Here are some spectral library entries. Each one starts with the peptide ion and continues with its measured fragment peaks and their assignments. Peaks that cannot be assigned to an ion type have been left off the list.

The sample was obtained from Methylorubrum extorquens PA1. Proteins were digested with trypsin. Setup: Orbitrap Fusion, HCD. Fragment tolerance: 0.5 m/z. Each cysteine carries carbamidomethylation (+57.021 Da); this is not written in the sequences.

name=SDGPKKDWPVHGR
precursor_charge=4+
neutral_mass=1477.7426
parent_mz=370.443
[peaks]
(110.2 15) [imm. H]
(159.0 36) [imm. W]
(175.1 57) [y1]
(185.1 54) [y3^2 or b2-H2O]
(203.1 24) [b2]
(232.1 58) [y2]
(283.2 85) [y5^2]
(376.3 32) [y6^2]
(426.3 49) [y11^3]
(468.3 76) [y4]
(469.2 29) [y4 M+1]
(562.1 24) [y9^2]
(565.4 100) [y5]
(566.4 25) [y5 M+1]
(751.4 18) [y6]
(752.5 10) [y6 M+1]
$$$$
Posterior probability: 0.99